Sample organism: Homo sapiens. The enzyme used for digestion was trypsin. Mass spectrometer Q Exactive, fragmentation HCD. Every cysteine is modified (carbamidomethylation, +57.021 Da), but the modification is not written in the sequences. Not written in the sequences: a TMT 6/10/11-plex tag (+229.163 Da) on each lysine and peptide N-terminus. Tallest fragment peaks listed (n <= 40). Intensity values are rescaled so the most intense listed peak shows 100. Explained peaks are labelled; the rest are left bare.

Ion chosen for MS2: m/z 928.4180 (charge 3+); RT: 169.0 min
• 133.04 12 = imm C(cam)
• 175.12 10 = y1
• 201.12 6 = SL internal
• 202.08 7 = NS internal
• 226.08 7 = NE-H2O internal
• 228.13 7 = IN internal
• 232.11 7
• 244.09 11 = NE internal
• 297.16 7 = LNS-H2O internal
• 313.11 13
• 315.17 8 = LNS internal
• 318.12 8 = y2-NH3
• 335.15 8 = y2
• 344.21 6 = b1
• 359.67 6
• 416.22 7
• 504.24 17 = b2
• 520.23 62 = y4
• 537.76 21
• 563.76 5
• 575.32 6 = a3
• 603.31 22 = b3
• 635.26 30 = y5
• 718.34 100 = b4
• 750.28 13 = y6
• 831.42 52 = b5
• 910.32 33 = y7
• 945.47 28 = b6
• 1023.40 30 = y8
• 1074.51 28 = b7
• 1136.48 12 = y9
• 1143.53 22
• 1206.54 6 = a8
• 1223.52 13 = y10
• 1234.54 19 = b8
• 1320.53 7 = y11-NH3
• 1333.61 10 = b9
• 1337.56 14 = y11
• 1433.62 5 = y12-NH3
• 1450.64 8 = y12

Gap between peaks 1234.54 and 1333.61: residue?
The residue mass of valine (V) is 99.07, which matches the gap of 99.07.

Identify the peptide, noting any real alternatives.
- NCVDINECVLNSLLCDN[Deamidated]GQCR (0.99)

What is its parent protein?
Fibrillin-1 (FBN1, P35555), residues 762 to 782.

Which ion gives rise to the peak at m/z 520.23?
The ion observed at m/z 520.23 is y4. It represents the last 4 residues (GQCR), charge 1+.